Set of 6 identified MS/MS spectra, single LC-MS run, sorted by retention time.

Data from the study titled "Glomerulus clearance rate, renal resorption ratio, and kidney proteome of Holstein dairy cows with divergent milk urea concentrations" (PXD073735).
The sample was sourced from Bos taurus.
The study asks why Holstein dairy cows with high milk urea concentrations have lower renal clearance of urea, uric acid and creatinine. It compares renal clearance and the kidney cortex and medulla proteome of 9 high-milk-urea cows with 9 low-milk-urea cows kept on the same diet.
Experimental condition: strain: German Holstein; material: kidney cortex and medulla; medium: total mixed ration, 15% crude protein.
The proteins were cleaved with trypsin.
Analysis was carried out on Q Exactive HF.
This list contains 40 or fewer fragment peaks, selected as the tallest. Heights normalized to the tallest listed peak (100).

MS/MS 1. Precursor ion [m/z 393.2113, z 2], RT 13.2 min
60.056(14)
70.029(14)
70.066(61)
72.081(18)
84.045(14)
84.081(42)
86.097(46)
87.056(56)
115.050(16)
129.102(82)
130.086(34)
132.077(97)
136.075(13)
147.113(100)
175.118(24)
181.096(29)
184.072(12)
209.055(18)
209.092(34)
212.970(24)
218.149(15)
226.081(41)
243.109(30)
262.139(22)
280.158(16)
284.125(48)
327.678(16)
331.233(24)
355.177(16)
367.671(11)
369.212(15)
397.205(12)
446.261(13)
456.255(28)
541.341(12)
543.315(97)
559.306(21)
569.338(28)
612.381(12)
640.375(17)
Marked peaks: {"y1 +K": 147.113, "y3 +AL": 331.233, "y4 +D": 446.261, "y5 +P": 543.315, "b2 +NQ": 243.109, "y1-H2O": 129.102, "y1-NH3": 130.086, "y6-NH3^2": 327.678, "b2-NH3": 226.081, "a1": 87.056, "int. PDA": 284.125, "imm P": 70.066, "imm Q-NH3": 84.045, "imm K-NH3": 84.081, "imm L/I": 86.097}
Match: NQPDALK
Reliability: very likely, 95%
Other possibilities: none close
Formula: C33H56N10O12 | Monoisotopic mass: 784.4079 Da | Explained intensity: 57% | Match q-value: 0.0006 | Organism: Bos taurus | Measured neutral mass: 784.408 Da

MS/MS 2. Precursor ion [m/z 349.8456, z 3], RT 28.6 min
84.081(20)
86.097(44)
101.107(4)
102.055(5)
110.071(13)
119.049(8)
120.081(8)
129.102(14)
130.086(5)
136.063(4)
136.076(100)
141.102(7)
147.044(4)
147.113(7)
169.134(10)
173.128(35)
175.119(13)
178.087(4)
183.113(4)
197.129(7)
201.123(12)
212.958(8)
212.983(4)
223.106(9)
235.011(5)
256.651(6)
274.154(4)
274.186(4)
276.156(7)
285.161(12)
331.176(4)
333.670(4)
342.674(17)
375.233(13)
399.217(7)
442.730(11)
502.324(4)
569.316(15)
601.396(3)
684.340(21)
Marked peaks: {"y1 +R": 175.119, "y2 +V": 274.186, "y3 +T": 375.233, "y4^2 +H": 256.651, "y5 +G": 569.316, "y5^2": 285.161, "y6 +D": 684.340, "y6^2": 342.674, "y7^2 +L": 399.217, "y8^2 +S": 442.730, "y5-H2O^2": 276.156, "y6-H2O^2": 333.670, "a2": 223.106, "int. SL-CO": 173.128, "int. SL-H2O": 183.113, "int. SL": 201.123, "imm L/I": 86.097, "imm H": 110.071, "imm Y": 136.076}
Match: YSLDGHTVR
Reliability: near certain, 99%
Other possibilities: none close
Formula: C45H70N14O15 | Monoisotopic mass: 1046.5145 Da | Explained intensity: 72% | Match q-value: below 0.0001 | Organism: Bos taurus | Measured neutral mass: 1046.515 Da

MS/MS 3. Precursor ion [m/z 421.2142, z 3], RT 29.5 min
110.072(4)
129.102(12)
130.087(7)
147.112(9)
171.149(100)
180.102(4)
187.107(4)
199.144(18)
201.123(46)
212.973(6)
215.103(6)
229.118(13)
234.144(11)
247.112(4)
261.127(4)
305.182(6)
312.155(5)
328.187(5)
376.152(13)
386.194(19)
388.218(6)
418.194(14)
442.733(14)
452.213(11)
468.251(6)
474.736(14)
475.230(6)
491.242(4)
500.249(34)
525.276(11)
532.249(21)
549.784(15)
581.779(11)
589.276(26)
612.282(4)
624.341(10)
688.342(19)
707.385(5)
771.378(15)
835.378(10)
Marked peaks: {"y1 +K": 147.112, "y2 +S": 234.144, "y3 +A": 305.182, "y4 +M(ox)": 452.213, "y5 +H": 589.276, "y6 +V": 688.342, "y7 +M(ox)": 835.378, "y7^2": 418.194, "y8^2 +L": 474.736, "y9^2 +D": 532.249, "y10^2 +V": 581.779, "b2 +VV": 199.144, "y1-H2O": 129.102, "y1-NH3": 130.087, "y4-CH4SO": 388.218, "y5-CH4SO": 525.276, "y6-CH4SO": 624.341, "y7-CH4SO": 771.378, "y7-CH4SO^2": 386.194, "y8-CH4SO^2": 442.733, "y9-CH4SO^2": 500.249, "y10-CH4SO^2": 549.784, "a2": 171.149, "int. VD-CO": 187.107, "int. DL-CO": 201.123, "int. VD": 215.103, "int. DL": 229.118, "int. M(ox)V": 247.112, "int. LM(ox)": 261.127, "int. VDL": 328.187, "int. DLM(ox)": 376.152, "imm H": 110.072}
Match: VVDLM(ox)VHM(ox)ASK
Reliability: near certain, 99%
Other possibilities: none close
Formula: C53H92N14O17S2 | Monoisotopic mass: 1260.6206 Da | Explained intensity: 93% | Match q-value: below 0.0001 | Organism: Bos taurus | Measured neutral mass: 1260.621 Da

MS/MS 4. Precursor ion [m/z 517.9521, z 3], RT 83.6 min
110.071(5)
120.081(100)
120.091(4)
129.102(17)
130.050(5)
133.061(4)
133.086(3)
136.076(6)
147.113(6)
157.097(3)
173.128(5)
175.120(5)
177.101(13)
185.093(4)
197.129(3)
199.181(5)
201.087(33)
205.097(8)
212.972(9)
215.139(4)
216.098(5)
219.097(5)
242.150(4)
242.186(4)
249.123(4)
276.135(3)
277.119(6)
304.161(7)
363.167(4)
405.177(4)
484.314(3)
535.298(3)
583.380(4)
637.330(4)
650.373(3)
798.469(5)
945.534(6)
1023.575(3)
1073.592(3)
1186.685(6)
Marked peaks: {"y2 +EA": 219.097, "b2 +LK": 242.186, "b4 +EI": 484.314, "b5 +V": 583.380, "b7 +TN": 798.469, "b8 +F": 945.534, "b11 +LAG": 1186.685, "y2-H2O": 201.087, "y4-H2O": 405.177, "int. GF-CO": 177.101, "int. GF": 205.097, "int. TN": 216.098, "int. LAG": 242.150, "int. FE-CO": 249.123, "int. AGF": 276.135, "int. FE": 277.119, "int. TNF": 363.167, "imm F": 120.081}
Match: LKEIVTNFLAGFEA
Reliability: near certain, 99%
Other possibilities: none close
Formula: C73H114N16O21 | Monoisotopic mass: 1550.8344 Da | Explained intensity: 66% | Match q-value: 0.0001 | Organism: Bos taurus | Measured neutral mass: 1550.834 Da

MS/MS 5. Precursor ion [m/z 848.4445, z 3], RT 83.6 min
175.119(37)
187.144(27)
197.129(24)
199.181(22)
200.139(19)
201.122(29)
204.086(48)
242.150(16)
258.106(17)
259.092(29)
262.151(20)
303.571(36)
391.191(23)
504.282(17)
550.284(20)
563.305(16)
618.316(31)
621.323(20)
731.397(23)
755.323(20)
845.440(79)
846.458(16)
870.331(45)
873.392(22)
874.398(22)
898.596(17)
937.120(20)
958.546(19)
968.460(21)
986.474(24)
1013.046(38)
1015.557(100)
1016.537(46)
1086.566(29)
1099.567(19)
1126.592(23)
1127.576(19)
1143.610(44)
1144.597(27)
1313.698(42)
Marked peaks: {"y1 +R": 175.119, "y2 +S": 262.151, "y3 +E": 391.191, "y4 +L": 504.282, "y5 +N": 618.316, "y6 +L": 731.397, "y7 +N": 845.440, "y8 +L": 958.546, "y9 +G": 1015.557, "y10 +Q": 1143.610, "y12 +GL": 1313.698, "b2 +LS": 201.122, "b8": 873.392, "b9 +L": 986.474, "b10 +I": 1099.567, "y10-NH3": 1126.592, "y10-H2O^2": 563.305, "b9-H2O": 968.460, "int. LQ": 242.150, "int. EQ": 258.106, "b8 13C": 874.398}
Match: LSQTAEQDLIMGLQGLNLNLESR
Reliability: near certain, 99%
Other possibilities: none close
Formula: C107H183N31O38S | Monoisotopic mass: 2542.3061 Da | Explained intensity: 55% | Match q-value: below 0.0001 | Organism: Bos taurus | Measured neutral mass: 2542.312 Da

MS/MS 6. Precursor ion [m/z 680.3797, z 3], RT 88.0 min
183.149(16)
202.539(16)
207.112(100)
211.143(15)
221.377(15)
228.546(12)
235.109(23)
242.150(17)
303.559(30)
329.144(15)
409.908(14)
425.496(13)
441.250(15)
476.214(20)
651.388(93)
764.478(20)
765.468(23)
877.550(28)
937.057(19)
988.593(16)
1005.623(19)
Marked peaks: {"y3 +FFK": 441.250, "y5 +PL": 651.388, "y6 +L": 764.478, "y7 +L": 877.550, "y8 +Q": 1005.623, "b2 +SF": 235.109, "y8-NH3": 988.593, "b5-H2O": 476.214, "a2": 207.112, "int. LP-CO": 183.149, "int. LP": 211.143, "int. QL": 242.150, "int. AEQ": 329.144}
Match: SFSTAVAEQLQLLPLFFK
Reliability: very likely, 90%
Other possibilities: none close
Formula: C98H151N21O26 | Monoisotopic mass: 2038.1139 Da | Explained intensity: 74% | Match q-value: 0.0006 | Organism: Bos taurus | Measured neutral mass: 2038.117 Da